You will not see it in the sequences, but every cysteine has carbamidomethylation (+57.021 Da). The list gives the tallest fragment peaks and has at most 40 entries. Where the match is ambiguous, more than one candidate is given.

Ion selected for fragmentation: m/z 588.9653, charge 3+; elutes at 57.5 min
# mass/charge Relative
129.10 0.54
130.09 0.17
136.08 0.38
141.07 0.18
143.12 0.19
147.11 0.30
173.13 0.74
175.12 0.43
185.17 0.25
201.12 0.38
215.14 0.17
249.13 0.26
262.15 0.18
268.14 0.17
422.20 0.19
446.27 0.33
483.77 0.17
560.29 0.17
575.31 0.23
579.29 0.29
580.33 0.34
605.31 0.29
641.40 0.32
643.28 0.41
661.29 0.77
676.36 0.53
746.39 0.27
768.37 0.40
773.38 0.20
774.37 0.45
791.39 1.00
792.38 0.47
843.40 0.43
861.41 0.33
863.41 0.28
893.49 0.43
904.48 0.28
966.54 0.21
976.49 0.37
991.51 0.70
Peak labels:
175.12 → y1 +R
446.27 → y4 +ASI
575.31 → y5 +E
676.36 → y6 +T
791.39 → y7 +D
904.48 → y8 +I
991.51 → y9 +S
661.29 → b7
774.37 → b8 +I
861.41 → b9 +S
773.38 → y7-H2O
643.28 → b7-H2O
843.40 → b9-H2O
422.20 → b9-H2O(2+)
173.13 → SI-CO internal
201.12 → SI internal
ID: RGSGDTSISIDTEASIR
How sure: very strong, 99%
Modified residues: none
Precursor mass error: +5.2 ppm
Share of listed intensity explained: 52%
Cleavages seen: 8 of 16
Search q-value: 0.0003
Protein match: Leucine-rich repeat flightless-interacting protein 1 (LRRFIP1, Q32MZ4)
Measured neutral mass: 1763.874 Da
Residues whose order the peaks leave open: R1-S7, A14-I16

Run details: Source species: Homo sapiens. Proteolysis was carried out with trypsin. Instrument used: Q Exactive HF. Fragmentation used: HCD.